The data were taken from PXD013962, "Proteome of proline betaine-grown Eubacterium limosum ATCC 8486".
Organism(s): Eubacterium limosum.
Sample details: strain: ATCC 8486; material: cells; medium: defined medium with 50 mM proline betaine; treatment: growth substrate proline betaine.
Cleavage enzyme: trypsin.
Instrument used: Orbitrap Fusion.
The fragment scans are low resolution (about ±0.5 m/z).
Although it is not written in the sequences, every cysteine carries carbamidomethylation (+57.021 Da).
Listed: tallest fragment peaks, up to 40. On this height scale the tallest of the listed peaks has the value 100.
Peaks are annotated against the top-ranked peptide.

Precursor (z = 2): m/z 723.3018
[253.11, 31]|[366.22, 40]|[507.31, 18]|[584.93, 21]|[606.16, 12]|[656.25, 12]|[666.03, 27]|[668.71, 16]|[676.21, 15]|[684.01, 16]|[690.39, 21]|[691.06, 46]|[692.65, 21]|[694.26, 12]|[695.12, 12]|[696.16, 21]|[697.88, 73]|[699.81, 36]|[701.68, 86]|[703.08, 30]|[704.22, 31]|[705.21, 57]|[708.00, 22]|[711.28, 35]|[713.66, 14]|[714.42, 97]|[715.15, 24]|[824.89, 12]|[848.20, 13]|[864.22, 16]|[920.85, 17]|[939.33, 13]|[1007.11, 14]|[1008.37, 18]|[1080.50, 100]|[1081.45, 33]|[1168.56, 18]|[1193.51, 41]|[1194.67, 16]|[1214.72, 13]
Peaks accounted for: 253.11 (b2); 366.22 (b3); 507.31 (y4); 666.03 (y11++); 711.28 (b6); 714.42 (parent-H2O++); 939.33 (b8); 1080.50 (y9); 1081.45 (y9 M+1); 1193.51 (y10); 1194.67 (y10 M+1)
Sequence: DHISEEIDCN[Deamidated]GR (confident)
PTMs: deamidation on N10; Precursor mass error: +0.1 ppm; Matched intensity: 38%; Bond coverage: 5 of 11; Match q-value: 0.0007; Precursor neutral mass: 1444.589 Da; Residues whose order the peaks leave open: S4-E6, I7-D8, C9-R12